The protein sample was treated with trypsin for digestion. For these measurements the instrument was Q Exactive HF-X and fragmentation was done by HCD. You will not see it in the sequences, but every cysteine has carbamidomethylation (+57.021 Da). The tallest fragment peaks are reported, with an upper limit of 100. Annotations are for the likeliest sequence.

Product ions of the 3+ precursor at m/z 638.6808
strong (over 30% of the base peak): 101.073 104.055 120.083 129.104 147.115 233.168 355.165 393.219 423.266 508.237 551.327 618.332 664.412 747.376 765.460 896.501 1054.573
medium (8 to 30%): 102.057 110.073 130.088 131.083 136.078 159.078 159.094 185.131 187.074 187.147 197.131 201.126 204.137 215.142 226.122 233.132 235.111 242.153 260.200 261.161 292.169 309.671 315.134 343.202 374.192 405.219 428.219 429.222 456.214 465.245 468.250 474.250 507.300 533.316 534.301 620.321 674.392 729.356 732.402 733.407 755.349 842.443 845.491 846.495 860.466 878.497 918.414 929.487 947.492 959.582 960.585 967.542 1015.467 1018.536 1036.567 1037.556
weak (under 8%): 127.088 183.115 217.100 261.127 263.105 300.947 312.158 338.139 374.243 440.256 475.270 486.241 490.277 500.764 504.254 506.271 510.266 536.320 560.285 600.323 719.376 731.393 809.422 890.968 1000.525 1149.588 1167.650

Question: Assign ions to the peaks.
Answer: imm(Q) (101.073); imm(E) (102.057); imm(M) (104.055); y1-H2O (129.104); y1-NH3 (130.088); int. SA-CO (131.083); imm(Y) (136.078); y1 (147.115); int. SA (159.078); int. IS-H2O (183.115); int. TL-CO (187.147); int. TL-H2O (197.131); int. IS (201.126); int. TL (215.142); int. PQ (226.122); int. LQ (242.153); y2 (260.200); b2 (292.169); b5^2 (309.671); int. TLQ (343.202); int. PQE (355.165); b6^2 (374.192); b3 (393.219); int. LQY (405.219); y3 (423.266); int. TPQE (456.214); b8-H2O^2 (465.245); int. PQEI (468.250); b8^2 (474.250); y8-H2O^2 (475.270); b4 (490.277); b9-H2O^2 (500.764); int. TLQY (506.271); y4-H2O (533.316); y4-NH3 (534.301); y4 (551.327); b5-H2O (600.323); b5 (618.332); y5 (664.412); a6 (719.376); b6 (747.376); y6 (765.460); b7-H2O (842.443); b7 (860.466); y7-H2O (878.497); y7 (896.501); b8-H2O (929.487); b8 (947.492); y8 (967.542); b9-H2O (1000.525); b9 (1018.536); y9-H2O (1036.567); y9-NH3 (1037.556); y9 (1054.573); y10 (1167.650)

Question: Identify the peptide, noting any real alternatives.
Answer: KYTPQEISAMTLQYLK, 0.99

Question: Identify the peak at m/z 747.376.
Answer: Assignment for m/z 747.376: b6, i.e. the first 6 residues (KYTPQE), charge 1+.

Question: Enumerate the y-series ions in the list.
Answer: y1, y2, y3, y4, y5, y6, y7, y8, y9 and y10.

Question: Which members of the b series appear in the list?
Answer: b2, b3, b4, b5, b6, b7, b8 and b9.

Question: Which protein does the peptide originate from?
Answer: Chaperone protein DnaK (dnaK, A0AAW8R8X6, Carnobacterium divergens), residues 84 to 99.